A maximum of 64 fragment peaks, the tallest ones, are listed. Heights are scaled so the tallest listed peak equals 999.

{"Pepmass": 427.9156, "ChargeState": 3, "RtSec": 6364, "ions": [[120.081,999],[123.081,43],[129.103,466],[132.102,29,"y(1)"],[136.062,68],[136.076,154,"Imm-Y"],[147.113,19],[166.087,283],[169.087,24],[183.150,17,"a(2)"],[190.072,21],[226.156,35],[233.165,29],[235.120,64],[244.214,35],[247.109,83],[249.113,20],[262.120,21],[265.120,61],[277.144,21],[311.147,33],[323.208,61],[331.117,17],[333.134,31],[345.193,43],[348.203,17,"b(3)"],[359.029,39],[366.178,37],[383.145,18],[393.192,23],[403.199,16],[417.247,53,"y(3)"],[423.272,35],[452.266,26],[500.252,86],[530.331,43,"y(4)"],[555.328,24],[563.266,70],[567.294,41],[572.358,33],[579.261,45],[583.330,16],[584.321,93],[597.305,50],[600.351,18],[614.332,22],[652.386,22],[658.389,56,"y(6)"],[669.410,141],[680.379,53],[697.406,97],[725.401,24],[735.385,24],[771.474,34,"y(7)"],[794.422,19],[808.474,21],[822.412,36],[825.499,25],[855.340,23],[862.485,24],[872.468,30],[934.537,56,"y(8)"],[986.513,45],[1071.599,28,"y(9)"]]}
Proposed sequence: LPHYLGALERL
Confidence in the match: 90%
Modifications: none | Formula: C60H96N16O15 | Calculated monoisotopic mass: 1280.7241 Da | Precursor error: +0.7 ppm | Bonds covered: 7 of 10 | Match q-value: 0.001 | Protein match: Inactive glycosyltransferase 25 family member 3 (CERCAM, Q5T4B2) | Order not fixed by the main ion series: L1-P2, G6-A7, E9-R10

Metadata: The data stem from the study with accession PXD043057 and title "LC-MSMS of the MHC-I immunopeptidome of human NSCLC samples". The biological source of the sample is Homo sapiens. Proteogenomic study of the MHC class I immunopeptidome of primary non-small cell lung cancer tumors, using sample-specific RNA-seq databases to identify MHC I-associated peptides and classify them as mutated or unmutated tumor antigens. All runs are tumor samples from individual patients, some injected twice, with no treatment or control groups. Sample details: material: lung tumor tissue; clinical group: non-small cell lung carcinoma; extract: MHC class I immunoprecipitation (W6/32), eluted peptides. Take into account that no protease digestion was applied to these peptides. Instrument = orbitrap.